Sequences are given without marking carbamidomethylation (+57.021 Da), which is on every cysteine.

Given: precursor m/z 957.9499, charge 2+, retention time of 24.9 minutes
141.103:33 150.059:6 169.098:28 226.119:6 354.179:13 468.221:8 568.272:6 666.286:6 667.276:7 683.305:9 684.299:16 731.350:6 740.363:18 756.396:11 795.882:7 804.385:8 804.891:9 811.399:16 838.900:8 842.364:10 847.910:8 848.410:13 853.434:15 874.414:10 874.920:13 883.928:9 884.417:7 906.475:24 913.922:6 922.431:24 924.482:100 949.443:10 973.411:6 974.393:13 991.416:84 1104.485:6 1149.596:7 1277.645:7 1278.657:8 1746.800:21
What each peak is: y1 +M at 150.059, y9 at 991.416, y16 at 1746.800, y17^2 +P at 922.431, b2 +AP at 169.098, b6 at 568.272, b7 +D at 683.305, b8 +K at 811.399, b9 +I at 924.482, b11 +PQ at 1149.596, b12 +Q at 1277.645, b15^2 +NSE at 804.385, b16^2 +S at 847.910, y9-H2O at 973.411, y9-NH3 at 974.393, y17-NH3^2 at 913.922, b9-H2O at 906.475, b14-NH3^2 at 731.350, b15-NH3^2 at 795.882, b16-H2O^2 at 838.900, b17-H2O^2 at 874.414, b17-NH3^2 at 874.920, a2 at 141.103, p-NH3^2 at 949.443, internal-PQ at 226.119, internal-PQQ at 354.179, internal-PQQN at 468.221, internal-PQQNSE at 684.299, b15^2 M+1 at 804.891, b16^2 M+1 at 848.410, b12 M+1 at 1278.657
ID: APPSSQDKIPQQNSESAM - 99%
Mods: none
Chemical formula: C78H127N23O31S
Monoisotopic mass: 1913.8789 Da
Precursor mass error: +3.3 ppm
Intensity explained: 86%
Protein: Polyadenylate-binding protein-interacting protein 1 (PAIP1, Q9H074)
Residues: 96-113
Organism: Homo sapiens
Observed mass: 1913.885 Da
Residues whose order the peaks leave open: P3-Q6, P10-Q11, N13-E15

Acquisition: Species sampled: Homo sapiens. Fragmentation method: HCD.